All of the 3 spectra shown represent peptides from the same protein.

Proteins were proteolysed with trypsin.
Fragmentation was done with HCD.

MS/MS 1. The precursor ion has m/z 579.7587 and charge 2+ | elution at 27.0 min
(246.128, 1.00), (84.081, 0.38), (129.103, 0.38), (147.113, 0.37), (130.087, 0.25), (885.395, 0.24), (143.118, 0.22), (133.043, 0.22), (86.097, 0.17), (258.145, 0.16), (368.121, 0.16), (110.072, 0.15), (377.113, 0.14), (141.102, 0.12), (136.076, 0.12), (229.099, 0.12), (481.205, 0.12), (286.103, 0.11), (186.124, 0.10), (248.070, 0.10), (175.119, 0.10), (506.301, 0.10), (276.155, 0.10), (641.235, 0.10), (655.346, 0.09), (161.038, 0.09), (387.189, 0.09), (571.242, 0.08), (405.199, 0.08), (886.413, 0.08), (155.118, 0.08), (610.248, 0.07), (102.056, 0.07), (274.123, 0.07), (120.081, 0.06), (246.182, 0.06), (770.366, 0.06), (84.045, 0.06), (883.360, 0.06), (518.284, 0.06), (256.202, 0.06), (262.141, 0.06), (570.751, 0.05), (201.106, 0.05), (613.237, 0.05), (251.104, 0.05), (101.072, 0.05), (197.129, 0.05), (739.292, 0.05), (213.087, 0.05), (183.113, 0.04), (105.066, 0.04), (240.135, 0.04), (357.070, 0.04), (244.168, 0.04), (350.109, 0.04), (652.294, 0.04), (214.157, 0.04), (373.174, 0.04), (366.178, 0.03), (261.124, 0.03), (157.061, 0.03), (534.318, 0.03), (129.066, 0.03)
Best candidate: C(+57.02)IDDHIEEK [99%]
Marked peaks:
84.045 → imm E-H2O
84.081 → imm K-NH3
86.097 → imm L/I
102.056 → imm E
110.072 → imm H
129.103 → y1-H2O
130.087 → y1-NH3
133.043 → a1
147.113 → y1
246.128 → a2
258.145 → y2-H2O
274.123 → b2
276.155 → y2
366.178 → DHI internal
368.121 → DDH internal
387.189 → y3-H2O
405.199 → y3
481.205 → IDDH internal
518.284 → y4
570.751 → parent-H2O++
571.242 → parent-NH3++
613.237 → a5
641.235 → b5
655.346 → y5
770.366 → y6
883.360 → b7
885.395 → y7

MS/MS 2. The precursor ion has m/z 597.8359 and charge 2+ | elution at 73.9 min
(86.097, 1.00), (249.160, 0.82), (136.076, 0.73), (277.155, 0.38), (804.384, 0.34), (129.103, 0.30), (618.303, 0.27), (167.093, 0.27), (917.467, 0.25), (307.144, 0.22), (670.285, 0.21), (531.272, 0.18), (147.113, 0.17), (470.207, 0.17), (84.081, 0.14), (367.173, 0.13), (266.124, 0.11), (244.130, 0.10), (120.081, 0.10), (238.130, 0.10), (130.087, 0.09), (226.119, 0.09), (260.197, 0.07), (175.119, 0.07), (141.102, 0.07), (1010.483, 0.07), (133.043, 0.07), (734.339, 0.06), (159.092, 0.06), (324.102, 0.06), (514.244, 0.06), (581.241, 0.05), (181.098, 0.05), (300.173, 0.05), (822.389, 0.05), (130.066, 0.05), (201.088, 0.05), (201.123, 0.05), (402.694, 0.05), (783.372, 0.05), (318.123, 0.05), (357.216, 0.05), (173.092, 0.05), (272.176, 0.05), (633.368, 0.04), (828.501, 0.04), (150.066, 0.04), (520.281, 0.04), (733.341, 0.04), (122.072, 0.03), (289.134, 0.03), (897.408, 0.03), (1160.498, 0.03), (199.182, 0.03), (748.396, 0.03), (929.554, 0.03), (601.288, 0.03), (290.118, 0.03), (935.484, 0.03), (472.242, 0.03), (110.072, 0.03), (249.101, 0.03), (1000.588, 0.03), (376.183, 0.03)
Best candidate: (+57.02)-HATPWTALLK [85%]
Marked peaks:
84.081 → imm K-NH3
86.097 → imm L/I
110.072 → imm H
129.103 → y1-H2O
130.087 → y1-NH3
147.113 → y1
159.092 → imm W
167.093 → a1
238.130 → a2
260.197 → y2
266.124 → b2
357.216 → y6-H2O++
367.173 → b3
376.183 → b6++
402.694 → b7-H2O++
733.341 → b6-H2O
804.384 → b7-H2O
822.389 → b7
828.501 → y7
917.467 → b8-H2O
929.554 → y8
935.484 → b8
1000.588 → y9

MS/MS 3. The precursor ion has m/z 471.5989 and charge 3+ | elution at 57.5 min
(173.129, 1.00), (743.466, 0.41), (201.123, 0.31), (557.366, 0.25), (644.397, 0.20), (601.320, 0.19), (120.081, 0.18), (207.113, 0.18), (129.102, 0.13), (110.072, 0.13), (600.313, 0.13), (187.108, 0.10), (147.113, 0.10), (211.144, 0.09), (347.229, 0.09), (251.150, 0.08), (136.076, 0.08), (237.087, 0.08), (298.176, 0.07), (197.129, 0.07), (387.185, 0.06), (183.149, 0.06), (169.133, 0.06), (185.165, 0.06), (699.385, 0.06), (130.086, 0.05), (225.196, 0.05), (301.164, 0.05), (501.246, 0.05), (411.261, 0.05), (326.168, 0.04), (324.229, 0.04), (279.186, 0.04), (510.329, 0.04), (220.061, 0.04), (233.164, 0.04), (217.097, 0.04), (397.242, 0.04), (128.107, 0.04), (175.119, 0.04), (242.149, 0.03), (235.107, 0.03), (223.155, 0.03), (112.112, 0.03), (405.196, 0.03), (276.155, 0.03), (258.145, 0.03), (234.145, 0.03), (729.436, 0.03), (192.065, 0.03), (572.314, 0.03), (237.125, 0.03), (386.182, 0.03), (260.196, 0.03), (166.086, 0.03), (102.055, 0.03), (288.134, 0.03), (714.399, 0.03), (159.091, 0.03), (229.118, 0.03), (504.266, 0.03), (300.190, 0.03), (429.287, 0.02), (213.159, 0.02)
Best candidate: HLSYVVLPVEEK [99%]
Marked peaks:
102.055 → imm E
110.072 → imm H
129.102 → y1-H2O
130.086 → y1-NH3
136.076 → imm Y
147.113 → y1
223.155 → a2
251.150 → b2
258.145 → y2-H2O
276.155 → y2
301.164 → y5++
326.168 → PVE internal
387.185 → y3-H2O
405.196 → y3
501.246 → b4
504.266 → y4
600.313 → b5
601.320 → y5
699.385 → b6
714.399 → y6

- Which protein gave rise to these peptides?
  Haptoglobin (J7FHC4, Leucoraja erinaceus).

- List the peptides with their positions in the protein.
  CIDDHIEEK (123-131), HATPWTALLK (185-194), HLSYVVLPVEEK (318-329).

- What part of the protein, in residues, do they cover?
  The protein has 417 residues and they cover 31 of them (7%).